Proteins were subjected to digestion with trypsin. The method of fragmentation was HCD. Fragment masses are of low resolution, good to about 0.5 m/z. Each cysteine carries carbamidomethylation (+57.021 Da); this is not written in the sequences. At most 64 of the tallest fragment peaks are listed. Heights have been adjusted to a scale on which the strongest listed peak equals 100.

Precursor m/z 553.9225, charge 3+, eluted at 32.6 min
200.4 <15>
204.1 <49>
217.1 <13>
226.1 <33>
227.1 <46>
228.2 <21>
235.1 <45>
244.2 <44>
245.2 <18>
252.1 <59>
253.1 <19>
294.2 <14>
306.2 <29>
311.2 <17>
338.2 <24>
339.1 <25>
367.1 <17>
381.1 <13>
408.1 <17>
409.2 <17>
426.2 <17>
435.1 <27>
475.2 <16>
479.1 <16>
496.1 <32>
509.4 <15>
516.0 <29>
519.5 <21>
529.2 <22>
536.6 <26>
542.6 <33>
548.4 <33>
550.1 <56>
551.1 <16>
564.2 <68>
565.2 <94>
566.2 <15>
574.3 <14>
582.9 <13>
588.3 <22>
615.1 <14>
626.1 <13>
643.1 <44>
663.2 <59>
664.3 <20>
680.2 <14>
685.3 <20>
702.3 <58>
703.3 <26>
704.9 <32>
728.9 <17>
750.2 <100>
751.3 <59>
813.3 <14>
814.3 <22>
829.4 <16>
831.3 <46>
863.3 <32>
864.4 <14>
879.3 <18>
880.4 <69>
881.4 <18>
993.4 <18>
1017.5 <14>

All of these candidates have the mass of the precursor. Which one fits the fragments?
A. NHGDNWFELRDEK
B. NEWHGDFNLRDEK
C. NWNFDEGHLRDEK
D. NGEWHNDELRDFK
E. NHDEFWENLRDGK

NHDEFWENLRDGK (E).

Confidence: very strong, 99%
Peak identities: {"252.1": "b2", "702.3": "y6", "204.1": "y2", "831.3": "y7", "643.1": "b5", "496.1": "b4", "704.9": "y11^2+", "536.6": "b8^2+", "703.3": "y6 iso1", "339.1": "a3", "588.3": "y5", "814.3": "y7-NH3", "685.3": "y6-NH3", "367.1": "b3", "728.9": "b11^2+", "829.4": "b6", "479.1": "b4-NH3", "475.2": "y4", "509.4": "y8^2+", "813.3": "y7-H2O", "1017.5": "y8", "582.9": "y9^2+", "626.1": "b5-NH3"}